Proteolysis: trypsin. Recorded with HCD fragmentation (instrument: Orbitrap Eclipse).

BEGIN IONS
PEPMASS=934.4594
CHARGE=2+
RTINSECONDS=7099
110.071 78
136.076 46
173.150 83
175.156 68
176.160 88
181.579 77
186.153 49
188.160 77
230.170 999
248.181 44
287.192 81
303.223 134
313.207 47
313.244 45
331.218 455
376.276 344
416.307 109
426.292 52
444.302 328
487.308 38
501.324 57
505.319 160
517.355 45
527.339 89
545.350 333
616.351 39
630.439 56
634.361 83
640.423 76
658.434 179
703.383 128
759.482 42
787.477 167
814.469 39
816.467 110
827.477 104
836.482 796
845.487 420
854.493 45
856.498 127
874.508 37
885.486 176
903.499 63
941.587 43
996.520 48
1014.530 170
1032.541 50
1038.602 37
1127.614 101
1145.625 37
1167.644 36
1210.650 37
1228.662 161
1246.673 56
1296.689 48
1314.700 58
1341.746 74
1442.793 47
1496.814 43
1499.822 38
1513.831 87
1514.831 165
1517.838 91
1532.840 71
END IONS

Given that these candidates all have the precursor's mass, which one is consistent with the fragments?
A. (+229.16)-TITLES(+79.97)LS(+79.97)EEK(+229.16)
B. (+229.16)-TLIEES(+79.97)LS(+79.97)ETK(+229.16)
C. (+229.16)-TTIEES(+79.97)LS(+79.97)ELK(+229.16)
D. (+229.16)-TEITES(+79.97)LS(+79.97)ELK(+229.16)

A - (+229.16)-TITLES(+79.97)LS(+79.97)EEK(+229.16).

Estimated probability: 98%
Fragment ions: 376.276 -> y1 | 505.319 -> y2 | 634.361 -> y3 | 331.218 -> b1 | 444.302 -> b2 | 545.350 -> b3 | 658.434 -> b4 | 787.477 -> b5 | 487.308 -> y2-H2O | 616.351 -> y3-H2O | 703.383 -> y4-H3PO4 | 816.467 -> y5-H3PO4 | 426.292 -> b2-H2O | 527.339 -> b3-H2O | 640.423 -> b4-H2O | 856.498 -> b6-H3PO4 | 303.223 -> a1 | 416.307 -> a2 | 517.355 -> a3 | 630.439 -> a4 | 759.482 -> a5 | 230.170 -> whole tag